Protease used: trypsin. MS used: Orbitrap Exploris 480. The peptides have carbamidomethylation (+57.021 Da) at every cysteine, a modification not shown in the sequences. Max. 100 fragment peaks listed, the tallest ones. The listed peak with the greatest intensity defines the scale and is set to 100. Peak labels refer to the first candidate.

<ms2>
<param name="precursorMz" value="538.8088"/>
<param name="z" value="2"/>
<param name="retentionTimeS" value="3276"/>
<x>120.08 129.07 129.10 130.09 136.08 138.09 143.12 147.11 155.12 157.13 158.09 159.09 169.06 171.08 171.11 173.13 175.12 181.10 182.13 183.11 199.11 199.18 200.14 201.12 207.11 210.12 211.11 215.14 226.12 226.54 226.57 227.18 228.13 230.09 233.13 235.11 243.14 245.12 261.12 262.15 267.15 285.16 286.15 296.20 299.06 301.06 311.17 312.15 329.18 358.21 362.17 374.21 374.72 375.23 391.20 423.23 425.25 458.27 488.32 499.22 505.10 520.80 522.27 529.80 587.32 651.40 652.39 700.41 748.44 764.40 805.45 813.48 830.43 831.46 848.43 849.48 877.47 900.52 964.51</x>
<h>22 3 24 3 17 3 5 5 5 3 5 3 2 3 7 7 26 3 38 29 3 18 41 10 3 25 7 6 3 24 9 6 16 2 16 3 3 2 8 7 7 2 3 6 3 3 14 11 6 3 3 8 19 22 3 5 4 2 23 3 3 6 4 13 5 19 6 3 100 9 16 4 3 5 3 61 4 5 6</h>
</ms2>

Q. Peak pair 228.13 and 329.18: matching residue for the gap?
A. The interval measures 101.05 and matches threonine (T), residue mass 101.05.

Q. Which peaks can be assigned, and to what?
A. 136.08 (immonium Y), 158.09 (y1-NH3), 171.11 (TP-CO internal), 173.13 (VT-CO internal), 175.12 (y1), 181.10 (TP-H2O internal), 183.11 (VT-H2O internal), 199.11 (TP internal), 199.18 (IL-CO internal), 200.14 (a2), 201.12 (VT internal), 210.12 (b2-H2O), 211.11 (b2-NH3), 227.18 (IL internal), 228.13 (b2), 233.13 (PY-CO internal), 245.12 (y2-NH3), 261.12 (PY internal), 262.15 (y2), 311.17 (b3-H2O), 312.15 (b3-NH3), 329.18 (b3), 358.21 (y3-NH3), 362.17 (TPY internal), 374.21 (PYI internal), 374.72 (y6++), 375.23 (y3), 425.25 (y7++), 488.32 (y4), 529.80 (precursor-H2O++), 748.44 (y6), 849.48 (y7)

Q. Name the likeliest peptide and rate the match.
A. QVTPYILSR
Confidence: 0.99